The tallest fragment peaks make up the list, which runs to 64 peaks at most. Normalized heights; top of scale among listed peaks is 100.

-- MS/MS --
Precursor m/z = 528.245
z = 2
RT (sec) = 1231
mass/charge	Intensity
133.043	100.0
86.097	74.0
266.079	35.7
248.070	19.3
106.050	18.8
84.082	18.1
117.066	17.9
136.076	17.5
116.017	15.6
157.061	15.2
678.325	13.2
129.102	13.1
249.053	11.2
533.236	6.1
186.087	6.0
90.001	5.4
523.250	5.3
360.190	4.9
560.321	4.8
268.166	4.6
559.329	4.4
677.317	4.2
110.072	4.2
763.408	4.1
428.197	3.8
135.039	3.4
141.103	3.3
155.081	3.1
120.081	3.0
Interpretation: [Carbamidomethyl]-SSKYPGLC[Carbamidomethyl]S (prob. 45%); alternatively SSK[Carbamidomethyl]YPGLC[Carbamidomethyl]S (prob. 25%); alternatively anything else (prob. 30%)
Neutral mass: 1054.475 Da
Fragment annotation, assuming the first:
m/z 84.082: imm(K-NH3)
m/z 86.097: imm(L/I)
m/z 106.050: y1
m/z 117.066: a1
m/z 133.043: imm(C(cam))
m/z 136.076: imm(Y)
m/z 155.081: internal PG
m/z 248.070: y2-H2O
m/z 266.079: y2
m/z 268.166: internal PGL
m/z 360.190: b3
m/z 428.197: internal PGLC[Carbamidomethyl]
m/z 523.250: b4
m/z 533.236: y5
m/z 677.317: b6

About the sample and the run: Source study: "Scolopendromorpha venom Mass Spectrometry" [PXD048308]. The sample: organism: Hemiscolopendra marginata; material: whole venom; extract: tryptic digest with spiked E. coli protein standards. Enzymatic digestion was performed using trypsin. For these measurements the instrument was Q Exactive HF.